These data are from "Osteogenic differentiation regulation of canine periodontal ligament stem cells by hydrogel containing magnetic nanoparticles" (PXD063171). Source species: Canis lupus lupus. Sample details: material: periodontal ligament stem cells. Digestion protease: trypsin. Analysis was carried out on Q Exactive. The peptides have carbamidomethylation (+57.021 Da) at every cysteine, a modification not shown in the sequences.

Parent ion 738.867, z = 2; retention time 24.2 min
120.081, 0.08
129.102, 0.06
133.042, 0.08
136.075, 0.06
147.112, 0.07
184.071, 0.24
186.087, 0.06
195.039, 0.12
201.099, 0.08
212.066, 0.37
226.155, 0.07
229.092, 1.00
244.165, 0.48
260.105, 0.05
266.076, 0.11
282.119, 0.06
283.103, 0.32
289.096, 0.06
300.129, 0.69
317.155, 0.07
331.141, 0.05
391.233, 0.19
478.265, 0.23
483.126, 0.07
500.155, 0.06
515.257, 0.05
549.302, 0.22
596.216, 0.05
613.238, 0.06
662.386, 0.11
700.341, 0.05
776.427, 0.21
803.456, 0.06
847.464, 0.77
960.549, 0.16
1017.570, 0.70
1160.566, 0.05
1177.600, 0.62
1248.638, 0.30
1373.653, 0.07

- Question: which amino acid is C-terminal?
  Lysine, written K.

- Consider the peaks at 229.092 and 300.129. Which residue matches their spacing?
  It works out to 71.037, which fits alanine (A) (residue mass 71.037).

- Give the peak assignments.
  {"y(1)": 147.112, "y(2)": 244.165, "y(3)": 391.233, "y(4)": 478.265, "y(5)": 549.302, "y(6)": 662.386, "y(7)": 776.427, "y(8)": 847.464, "y(9)": 960.549, "y(10)": 1017.570, "y(11)": 1177.600, "y(12)": 1248.638, "b(2)": 229.092, "b(3)": 300.129, "y(1)-H2O": 129.102, "y(2)-H2O": 226.155, "y(11)-NH3": 1160.566, "b(2)-NH3": 212.066, "b(3)-H2O": 282.119, "b(3)-NH3": 283.103, "b(5)-NH3": 500.155, "b(6)-NH3": 613.238, "a(2)": 201.099, "int(NA)": 186.087, "int(ACG)": 289.096, "int(CGI)": 331.141, "F immonium": 120.081, "C(cam) immonium": 133.042}

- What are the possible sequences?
  NNACGIANLASFPK [99%]